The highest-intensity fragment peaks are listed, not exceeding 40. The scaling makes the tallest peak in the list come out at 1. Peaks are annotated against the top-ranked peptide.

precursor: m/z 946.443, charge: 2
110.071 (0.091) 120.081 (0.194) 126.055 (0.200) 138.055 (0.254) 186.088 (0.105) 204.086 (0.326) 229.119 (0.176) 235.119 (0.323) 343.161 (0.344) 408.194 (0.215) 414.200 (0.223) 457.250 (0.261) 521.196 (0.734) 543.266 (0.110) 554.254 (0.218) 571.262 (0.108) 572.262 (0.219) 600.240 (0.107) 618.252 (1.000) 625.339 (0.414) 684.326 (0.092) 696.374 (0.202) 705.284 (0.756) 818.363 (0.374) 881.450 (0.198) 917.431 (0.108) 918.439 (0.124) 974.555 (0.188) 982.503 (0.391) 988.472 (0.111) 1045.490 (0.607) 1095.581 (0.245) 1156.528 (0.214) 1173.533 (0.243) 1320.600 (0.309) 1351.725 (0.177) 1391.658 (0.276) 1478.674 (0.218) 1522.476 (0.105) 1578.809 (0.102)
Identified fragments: 110.071 [imm H], 120.081 [imm F], 186.088 [internal-NA], 229.119 [b2], 235.119 [internal-PH], 343.161 [b3], 414.200 [b4], 521.196 [y4], 554.254 [b6-H2O], 572.262 [b6], 600.240 [y5-H2O], 618.252 [y5], 705.284 [y6], 818.363 [y7], 917.431 [y8], 918.439 [y8 13C], 988.472 [y9], 1045.490 [y10], 1156.528 [y11-NH3], 1173.533 [y11], 1320.600 [y12], 1391.658 [y13], 1478.674 [y14]
Best match: LDNASAFQGAVISPHYDS
Confidence: very high, 99%
Molecular formula: C83H122N22O29
Monoisotopic mass: 1890.8748 Da
Intensity explained: 66%
Protein's organism: Homo sapiens
Stretches of unproven order: L1-D2, H15-S18
Probably mixed in: VTELVQQLTGQAPAPGQR (2+, m/z 947.02): 457.250 [y4], 625.339 [y6], 696.374 [y7], 881.450 [y9], 982.503 [y10], 1095.581 [y11]

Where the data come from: This sample is of Homo sapiens origin. Sample details: method: Q Exactive, LC-MS/MS. Peptides were fragmented with HCD.